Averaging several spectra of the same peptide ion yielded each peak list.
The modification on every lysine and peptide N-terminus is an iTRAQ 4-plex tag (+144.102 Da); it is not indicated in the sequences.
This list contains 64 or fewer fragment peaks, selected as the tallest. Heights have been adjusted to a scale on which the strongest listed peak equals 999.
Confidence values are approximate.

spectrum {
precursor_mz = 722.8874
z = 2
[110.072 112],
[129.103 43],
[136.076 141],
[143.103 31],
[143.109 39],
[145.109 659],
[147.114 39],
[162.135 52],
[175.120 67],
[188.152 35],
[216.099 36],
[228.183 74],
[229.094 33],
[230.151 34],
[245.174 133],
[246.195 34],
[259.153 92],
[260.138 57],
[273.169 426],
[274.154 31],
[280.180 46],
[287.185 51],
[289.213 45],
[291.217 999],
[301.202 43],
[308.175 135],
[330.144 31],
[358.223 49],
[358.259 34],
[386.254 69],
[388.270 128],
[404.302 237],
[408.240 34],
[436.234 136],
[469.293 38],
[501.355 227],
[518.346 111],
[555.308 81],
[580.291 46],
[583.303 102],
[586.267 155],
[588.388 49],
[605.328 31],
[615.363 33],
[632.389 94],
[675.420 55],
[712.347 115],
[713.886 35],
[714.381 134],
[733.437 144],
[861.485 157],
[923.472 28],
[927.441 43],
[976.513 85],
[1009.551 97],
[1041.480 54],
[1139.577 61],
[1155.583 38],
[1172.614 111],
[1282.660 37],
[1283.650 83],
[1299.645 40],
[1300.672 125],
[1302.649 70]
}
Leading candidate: QYFETNNIK - 0.99
Modifications: only the fixed ones
Formula: C60[13C]6H101N15[15N]2O19
Monoisotopic mass: 1443.7602 Da
Explained intensity: 61%
Assigned peaks:
ion	m/z
y1	291.217
cleaved tag	145.109
b1	273.169
y2	404.302
y5	733.437
immonium Y	136.076
b2	436.234
parent-17^2+	714.381
a1	245.174
b4	712.347
y3	518.346
y8	1172.614
b3	583.303
y7	1009.551
y4	632.389
a3	555.308
b7	1041.480
b6	927.441
y8-17	1155.583
int. TN	216.099
parent-18^2+	713.886
a2	408.240
y4-17	615.363
int. NN	229.094
int. TNN	330.144

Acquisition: The sample analysed here came from Plasmodium falciparum. Precursor fragmentation: HCD.